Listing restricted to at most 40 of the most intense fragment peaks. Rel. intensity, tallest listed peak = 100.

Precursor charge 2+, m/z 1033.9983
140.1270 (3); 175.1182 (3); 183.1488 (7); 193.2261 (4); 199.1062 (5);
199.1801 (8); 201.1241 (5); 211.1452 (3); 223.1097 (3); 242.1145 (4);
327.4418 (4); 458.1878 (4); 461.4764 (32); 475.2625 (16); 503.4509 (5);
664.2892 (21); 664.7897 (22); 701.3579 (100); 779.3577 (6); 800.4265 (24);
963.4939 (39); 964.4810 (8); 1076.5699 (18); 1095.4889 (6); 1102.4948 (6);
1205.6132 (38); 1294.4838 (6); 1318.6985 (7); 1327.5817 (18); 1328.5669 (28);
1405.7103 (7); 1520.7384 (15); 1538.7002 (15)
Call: SATESADSIEIYVPEAQTR
Estimated probability: 0.99
Modified residues: none; Elemental formula: C87H139N23O35; Share of listed intensity explained: 57%; Source protein: Disks large-associated protein 4 (DLGAP4, Q9Y2H0); Residues: 973-991; Organism: Homo sapiens; Neutral mass: 2065.982 Da; Order taken from the database: S1-A6, P14-E15, A16-T18
Marked peaks: 701.3579 = y6, 963.4939 = y8, 1205.6132 = y10, 800.4265 = y7, 1076.5699 = y9, 475.2625 = y4, 1520.7384 = y13, 1318.6985 = y11, 1405.7103 = y12, 201.1241 = internal-SI, 458.1878 = b5-H2O, 242.1145 = b3-H2O, 175.1182 = y1

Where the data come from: organism=Homo sapiens. Sample conditions: strain: U2OS; material: whole cell lysate; method: SILAC (light vs heavy arginine), Q Exactive Top10 DDA. The method of fragmentation was HCD.